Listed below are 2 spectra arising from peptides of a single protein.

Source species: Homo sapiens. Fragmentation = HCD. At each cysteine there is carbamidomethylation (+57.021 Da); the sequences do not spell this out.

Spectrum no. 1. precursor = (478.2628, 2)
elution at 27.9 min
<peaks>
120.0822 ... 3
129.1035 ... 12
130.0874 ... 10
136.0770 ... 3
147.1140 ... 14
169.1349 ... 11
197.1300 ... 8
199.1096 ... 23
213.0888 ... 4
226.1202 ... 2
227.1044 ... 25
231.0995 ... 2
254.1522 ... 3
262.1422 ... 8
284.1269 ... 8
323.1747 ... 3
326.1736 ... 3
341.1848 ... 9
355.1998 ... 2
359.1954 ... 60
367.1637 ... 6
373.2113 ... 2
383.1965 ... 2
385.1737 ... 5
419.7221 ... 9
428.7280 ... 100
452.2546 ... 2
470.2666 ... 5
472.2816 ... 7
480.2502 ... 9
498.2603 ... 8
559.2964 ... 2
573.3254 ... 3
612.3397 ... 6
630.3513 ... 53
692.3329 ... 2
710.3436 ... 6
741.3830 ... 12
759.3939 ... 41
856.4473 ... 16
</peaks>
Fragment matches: y1-H2O+ (129.1035), y1-NH3+ (130.0874), y1+ (147.1140), a2+ (169.1349), b2+ (197.1300), int PE-CO (199.1096), int PD (213.0888), int PE (227.1044), y2+ (262.1422), int PEG (284.1269), b3+ (326.1736), y3-H2O+ (341.1848), a4+ (355.1998), y3+ (359.1954), b4+ (383.1965), int PEGT (385.1737), y8-H2O++ (419.7221), y8++ (428.7280), y4+ (472.2816), int PEGTL (498.2603), y5+ (573.3254), y6-H2O+ (612.3397), y6+ (630.3513), y7-H2O+ (741.3830), y7+ (759.3939), y8+ (856.4473)
Top candidate: VPEGTLPDK (high)

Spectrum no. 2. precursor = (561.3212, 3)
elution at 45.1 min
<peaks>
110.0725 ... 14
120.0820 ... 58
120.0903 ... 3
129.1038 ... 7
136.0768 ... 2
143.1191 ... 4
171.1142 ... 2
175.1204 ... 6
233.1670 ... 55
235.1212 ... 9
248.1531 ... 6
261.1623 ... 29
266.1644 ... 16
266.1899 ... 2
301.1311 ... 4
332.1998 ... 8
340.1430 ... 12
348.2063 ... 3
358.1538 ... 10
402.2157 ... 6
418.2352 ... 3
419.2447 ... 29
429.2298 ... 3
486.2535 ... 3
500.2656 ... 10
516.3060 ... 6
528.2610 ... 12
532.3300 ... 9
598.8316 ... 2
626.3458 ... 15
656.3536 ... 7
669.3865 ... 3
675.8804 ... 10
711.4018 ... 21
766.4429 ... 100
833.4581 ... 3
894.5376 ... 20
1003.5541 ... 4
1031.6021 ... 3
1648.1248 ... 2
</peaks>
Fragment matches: immonium H (110.0725), immonium F (120.0820), immonium Y (136.0768), int AV-CO (143.1191), int AV (171.1142), y1+ (175.1204), a2+ (233.1670), int PH (235.1212), b2+ (261.1623), int HK (266.1644), int YH (301.1311), b3+ (332.1998), int PHI (348.2063), int GYH (358.1538), y3-NH3+ (402.2157), y3+ (419.2447), int YHK (429.2298), int GYHK (486.2535), y8++ (516.3060), y4+ (532.3300), y10++ (626.3458), y5+ (669.3865), y11++ (675.8804), y12++ (711.4018), y6+ (766.4429), y7+ (894.5376), y8+ (1031.6021)
Top candidate: FLAVGYHKPHIPFR (high)

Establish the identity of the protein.
Iduronate 2-sulfatase (IDS, P22304).

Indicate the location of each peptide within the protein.
VPEGTLPDK (191-199), FLAVGYHKPHIPFR (220-233).

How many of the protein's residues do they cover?
Residue count: 23 covered of 550 total (4%).